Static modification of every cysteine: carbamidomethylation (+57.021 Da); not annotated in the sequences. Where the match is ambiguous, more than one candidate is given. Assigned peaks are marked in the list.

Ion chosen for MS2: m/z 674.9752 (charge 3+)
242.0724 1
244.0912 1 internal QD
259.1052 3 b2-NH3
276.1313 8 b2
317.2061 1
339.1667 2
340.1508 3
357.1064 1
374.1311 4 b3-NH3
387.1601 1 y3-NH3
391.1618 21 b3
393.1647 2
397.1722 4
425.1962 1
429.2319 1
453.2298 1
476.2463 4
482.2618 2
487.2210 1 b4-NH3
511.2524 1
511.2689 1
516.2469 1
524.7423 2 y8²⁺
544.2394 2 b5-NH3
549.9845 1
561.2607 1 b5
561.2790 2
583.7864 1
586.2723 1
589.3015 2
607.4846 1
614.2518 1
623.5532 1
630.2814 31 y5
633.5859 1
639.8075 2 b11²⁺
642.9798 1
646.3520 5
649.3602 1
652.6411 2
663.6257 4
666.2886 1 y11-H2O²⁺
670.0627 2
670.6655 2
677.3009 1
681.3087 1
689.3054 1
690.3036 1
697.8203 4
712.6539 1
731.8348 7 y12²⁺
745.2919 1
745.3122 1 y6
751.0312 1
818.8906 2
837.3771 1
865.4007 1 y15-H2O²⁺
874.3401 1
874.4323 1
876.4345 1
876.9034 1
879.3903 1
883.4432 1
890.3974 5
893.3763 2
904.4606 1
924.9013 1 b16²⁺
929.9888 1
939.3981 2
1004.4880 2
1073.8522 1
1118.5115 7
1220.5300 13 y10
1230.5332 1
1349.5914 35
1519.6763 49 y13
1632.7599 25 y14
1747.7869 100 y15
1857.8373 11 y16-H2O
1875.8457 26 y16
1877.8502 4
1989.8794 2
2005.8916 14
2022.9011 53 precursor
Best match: FQDLGIEGDRFDPENDR
Match probability: 99%
PTMs: none | Chemical formula: C86H127N25O32 | Calculated mass: 2021.9079 Da | Mass error: -2.0 ppm | Cleavages seen: 10 of 16 | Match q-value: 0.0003 | Protein: ferredoxin--NADP(+) reductase (CCNA_03314, A0A0H3CCT2) | Organism: Caulobacter vibrioides | Neutral mass: 2021.904 Da | Cleavage: one end was not made by the enzyme

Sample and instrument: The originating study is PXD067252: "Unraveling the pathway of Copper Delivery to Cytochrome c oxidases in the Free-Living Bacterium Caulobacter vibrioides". The sample was obtained from Caulobacter vibrioides NA1000. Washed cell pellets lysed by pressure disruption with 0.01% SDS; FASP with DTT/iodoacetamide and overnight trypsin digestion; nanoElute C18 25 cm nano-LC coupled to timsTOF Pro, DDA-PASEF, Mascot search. Recorded for this sample: strain: NA1000; material: whole cells. Protein digestion was performed with trypsin. Acquisition instrument: timsTOF Pro.